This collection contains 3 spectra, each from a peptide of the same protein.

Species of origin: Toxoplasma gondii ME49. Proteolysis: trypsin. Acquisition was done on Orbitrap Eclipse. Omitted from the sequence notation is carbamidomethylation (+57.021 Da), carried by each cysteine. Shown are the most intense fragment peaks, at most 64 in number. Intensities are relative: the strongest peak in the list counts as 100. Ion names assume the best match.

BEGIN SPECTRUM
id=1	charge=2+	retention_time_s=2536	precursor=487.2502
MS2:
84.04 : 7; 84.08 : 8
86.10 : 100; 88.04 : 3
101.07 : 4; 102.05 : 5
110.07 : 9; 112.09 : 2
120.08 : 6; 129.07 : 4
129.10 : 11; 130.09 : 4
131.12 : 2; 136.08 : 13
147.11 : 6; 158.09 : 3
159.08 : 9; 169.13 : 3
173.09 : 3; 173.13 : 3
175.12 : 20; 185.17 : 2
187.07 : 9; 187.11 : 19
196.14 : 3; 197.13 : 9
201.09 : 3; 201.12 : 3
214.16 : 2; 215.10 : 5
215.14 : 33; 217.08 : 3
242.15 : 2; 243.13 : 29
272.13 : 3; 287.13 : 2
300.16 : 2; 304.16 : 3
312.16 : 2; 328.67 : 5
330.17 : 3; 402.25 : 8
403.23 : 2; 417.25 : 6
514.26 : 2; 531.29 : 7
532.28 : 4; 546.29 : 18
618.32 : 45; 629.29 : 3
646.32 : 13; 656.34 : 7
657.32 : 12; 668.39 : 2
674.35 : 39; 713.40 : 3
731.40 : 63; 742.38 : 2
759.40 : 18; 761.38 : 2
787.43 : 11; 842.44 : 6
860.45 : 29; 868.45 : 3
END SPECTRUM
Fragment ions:
- 175.12: y1+ +R
- 304.16: y2+ +E
- 417.25: y3+ +L
- 546.29: y4+ +E
- 674.35: y5+ +Q
- 787.43: y6+ +I
- 187.07: b2+ +DA
- 300.16: b3+ +I
- 158.09: y1-NH3+
- 287.13: y2-NH3+
- 656.34: y5-H2O+
- 657.32: y5-NH3+
- 328.67: y5-H2O++
- 88.04: a1+
- 159.08: a2+
- 84.04: imm E-H2O
- 86.10: imm L/I
- 101.07: imm Q
- 102.05: imm E
- 112.09: imm R-NH3
Best hit: DAIQELER (99%)
Likely also present: IEISELNR [z=2] - b2+ 243.13, y3+ 402.25, y4+ 531.29, y5+ 618.32, y6+ 731.40, y7+ 860.45

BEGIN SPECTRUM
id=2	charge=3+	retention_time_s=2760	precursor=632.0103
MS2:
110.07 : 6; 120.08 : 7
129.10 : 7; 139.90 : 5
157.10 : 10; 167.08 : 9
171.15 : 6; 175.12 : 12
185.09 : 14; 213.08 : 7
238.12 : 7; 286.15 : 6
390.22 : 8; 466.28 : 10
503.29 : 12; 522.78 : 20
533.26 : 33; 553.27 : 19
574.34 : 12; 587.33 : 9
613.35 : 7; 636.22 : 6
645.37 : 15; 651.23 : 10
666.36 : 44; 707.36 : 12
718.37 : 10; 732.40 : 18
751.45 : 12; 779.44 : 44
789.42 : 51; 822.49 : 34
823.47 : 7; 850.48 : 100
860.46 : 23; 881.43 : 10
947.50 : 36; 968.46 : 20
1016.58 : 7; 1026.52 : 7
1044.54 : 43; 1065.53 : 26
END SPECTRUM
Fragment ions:
- 175.12: y1+ +R
- 503.29: y4+ +TVQ
- 574.34: y5+ +A
- 645.37: y6+ +A
- 732.40: y7+ +S
- 789.42: y8+ +G
- 860.46: y9+ +A
- 947.50: y10+ +S
- 1044.54: y11+ +P
- 522.78: y11++
- 553.27: b5+
- 666.36: b6+ +L
- 779.44: b7+ +L
- 390.22: b7++
- 850.48: b8+ +A
- 286.15: y2-NH3+
- 751.45: a7+
- 822.49: a8+
- 157.10: internal-PS-CO
- 167.08: internal-PS-H2O
- 185.09: internal-PS
Best hit: RPSPDLLAPSAGSAATVQR (99%)

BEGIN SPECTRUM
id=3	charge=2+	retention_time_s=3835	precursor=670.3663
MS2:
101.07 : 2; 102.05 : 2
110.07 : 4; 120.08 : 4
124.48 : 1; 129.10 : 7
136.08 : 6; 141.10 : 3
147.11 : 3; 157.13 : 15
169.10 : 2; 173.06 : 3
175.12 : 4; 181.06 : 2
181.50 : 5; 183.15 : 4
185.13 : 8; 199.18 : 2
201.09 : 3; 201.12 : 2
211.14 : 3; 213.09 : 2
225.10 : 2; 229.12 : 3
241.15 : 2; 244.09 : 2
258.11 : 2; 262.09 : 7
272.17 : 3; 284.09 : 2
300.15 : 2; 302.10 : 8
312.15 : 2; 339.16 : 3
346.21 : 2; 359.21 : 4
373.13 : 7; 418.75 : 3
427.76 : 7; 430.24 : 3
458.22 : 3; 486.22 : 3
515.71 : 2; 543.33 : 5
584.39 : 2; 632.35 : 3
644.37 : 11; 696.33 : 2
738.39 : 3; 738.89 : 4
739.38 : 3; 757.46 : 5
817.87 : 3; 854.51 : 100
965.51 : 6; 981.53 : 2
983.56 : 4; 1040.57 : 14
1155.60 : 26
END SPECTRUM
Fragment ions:
- 175.12: y1+ +R
- 272.17: y2+ +P
- 359.21: y3+ +S
- 430.24: y4+ +A
- 543.33: y5+ +L
- 644.37: y6+ +T
- 757.46: y7+ +L
- 854.51: y8+ +P
- 427.76: y8++
- 983.56: y9+ +E
- 1040.57: y10+ +G
- 1155.60: y11+ +D
- 185.13: b2+ +AL
- 300.15: b3+ +D
- 486.22: b5+ +GE
- 981.53: b10+
- 418.75: y8-H2O++
- 157.13: a2+
- 458.22: a5+
- 173.06: internal-DG
- 183.15: internal-PL-CO
- 201.12: internal-LD-CO
- 211.14: internal-PL
- 229.12: internal-LD
- 284.09: internal-DGE-H2O
- 302.10: internal-DGE
- 102.05: imm E
Best hit: ALDGEPLTLASPR (99%)

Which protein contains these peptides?
Uncharacterized protein (TGME49_244470, S8GFE9).